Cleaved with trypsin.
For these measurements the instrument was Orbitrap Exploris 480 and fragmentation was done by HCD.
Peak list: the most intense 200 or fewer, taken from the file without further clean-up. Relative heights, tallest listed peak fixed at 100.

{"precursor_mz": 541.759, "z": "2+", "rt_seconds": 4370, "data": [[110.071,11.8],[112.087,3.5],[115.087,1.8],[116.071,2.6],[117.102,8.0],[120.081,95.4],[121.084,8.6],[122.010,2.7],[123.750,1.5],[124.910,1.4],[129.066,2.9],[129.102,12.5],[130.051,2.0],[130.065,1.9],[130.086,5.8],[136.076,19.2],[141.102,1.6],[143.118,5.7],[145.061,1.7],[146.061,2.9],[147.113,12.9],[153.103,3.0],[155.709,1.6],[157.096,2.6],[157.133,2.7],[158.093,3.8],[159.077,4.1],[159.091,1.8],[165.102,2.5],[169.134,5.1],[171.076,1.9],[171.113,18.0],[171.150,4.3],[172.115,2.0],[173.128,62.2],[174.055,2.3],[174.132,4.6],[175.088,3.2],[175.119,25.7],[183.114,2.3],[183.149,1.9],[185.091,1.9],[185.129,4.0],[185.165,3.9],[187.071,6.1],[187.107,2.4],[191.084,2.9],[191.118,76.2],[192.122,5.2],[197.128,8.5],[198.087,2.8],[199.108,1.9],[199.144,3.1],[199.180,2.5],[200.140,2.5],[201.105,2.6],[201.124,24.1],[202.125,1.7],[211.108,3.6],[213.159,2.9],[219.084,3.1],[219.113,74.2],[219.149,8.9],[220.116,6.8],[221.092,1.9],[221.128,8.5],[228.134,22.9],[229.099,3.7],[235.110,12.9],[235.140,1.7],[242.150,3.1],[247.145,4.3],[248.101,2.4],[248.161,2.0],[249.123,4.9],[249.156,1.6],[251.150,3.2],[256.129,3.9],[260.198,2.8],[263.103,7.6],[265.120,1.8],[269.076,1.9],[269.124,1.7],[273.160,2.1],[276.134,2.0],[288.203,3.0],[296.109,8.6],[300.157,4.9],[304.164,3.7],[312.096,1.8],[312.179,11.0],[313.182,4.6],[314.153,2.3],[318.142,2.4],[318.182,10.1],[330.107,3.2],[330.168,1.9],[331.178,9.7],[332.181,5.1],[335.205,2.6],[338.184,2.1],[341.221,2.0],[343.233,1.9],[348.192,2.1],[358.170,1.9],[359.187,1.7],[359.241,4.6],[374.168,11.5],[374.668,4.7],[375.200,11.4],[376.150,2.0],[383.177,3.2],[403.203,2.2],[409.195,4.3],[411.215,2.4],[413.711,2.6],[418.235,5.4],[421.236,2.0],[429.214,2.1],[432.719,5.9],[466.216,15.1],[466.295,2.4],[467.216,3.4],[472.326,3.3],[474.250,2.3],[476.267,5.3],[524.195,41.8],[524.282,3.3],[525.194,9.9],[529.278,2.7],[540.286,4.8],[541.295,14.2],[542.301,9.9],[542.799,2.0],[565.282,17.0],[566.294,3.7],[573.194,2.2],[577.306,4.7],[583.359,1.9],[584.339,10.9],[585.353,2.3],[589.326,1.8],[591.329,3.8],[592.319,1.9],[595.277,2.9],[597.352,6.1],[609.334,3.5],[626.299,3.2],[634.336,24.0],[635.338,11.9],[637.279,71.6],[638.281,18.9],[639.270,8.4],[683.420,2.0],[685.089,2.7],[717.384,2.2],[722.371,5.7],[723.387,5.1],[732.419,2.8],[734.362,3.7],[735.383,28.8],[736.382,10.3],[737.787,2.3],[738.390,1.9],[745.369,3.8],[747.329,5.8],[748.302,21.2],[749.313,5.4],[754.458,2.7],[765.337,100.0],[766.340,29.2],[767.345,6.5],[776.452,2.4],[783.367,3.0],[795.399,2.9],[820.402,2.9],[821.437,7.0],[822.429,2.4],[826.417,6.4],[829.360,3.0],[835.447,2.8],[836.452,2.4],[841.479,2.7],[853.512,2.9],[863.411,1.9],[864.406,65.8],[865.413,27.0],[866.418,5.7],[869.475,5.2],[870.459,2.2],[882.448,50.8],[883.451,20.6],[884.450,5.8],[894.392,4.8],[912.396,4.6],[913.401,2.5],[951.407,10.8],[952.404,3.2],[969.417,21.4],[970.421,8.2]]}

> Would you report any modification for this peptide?
Yes. Modification(s): methylthio (MMTS) blocking on C6.

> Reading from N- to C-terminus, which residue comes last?
R = arginine.

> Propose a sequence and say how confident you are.
AFVQLC[+45.9877]AER
Match confidence: 0.99

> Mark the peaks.
112.09 = Imm-R-NH3; 120.08 = Imm-F; 121.08 = Imm-F iso1; 158.09 = y1-NH3; 175.12 = y1; 191.12 = a2; 192.12 = a2 iso1; 200.14 = internal VQ-CO; 201.11 = b2-H2O; 219.11 = b2; 219.15 = internal FV-CO; 220.12 = b2 iso1; 228.13 = internal VQ; 242.15 = internal QL; 247.15 = internal FV; 304.16 = y2; 318.18 = b3; 341.22 = internal VQL; 358.17 = y3-NH3; 374.17 = y6-H2O 2+; 374.67 = y6-H2O 2+ iso1; 375.20 = y3; 383.18 = y6 2+; 429.21 = b4-NH3; 524.20 = y4; 525.19 = y4 iso1; 637.28 = y5; 638.28 = y5 iso1; 747.33 = y6-H2O; 765.34 = y6; 766.34 = y6 iso1; 767.35 = y6 iso2; 864.41 = y7; 865.41 = y7 iso1; 866.42 = y7 iso2

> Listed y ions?
y1, y2, y3, y4, y5, y6 and y7.

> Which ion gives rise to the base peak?
Ion: y6. m/z: 765.337. Corresponds to the last 6 residues (QLCAER), charge 1+.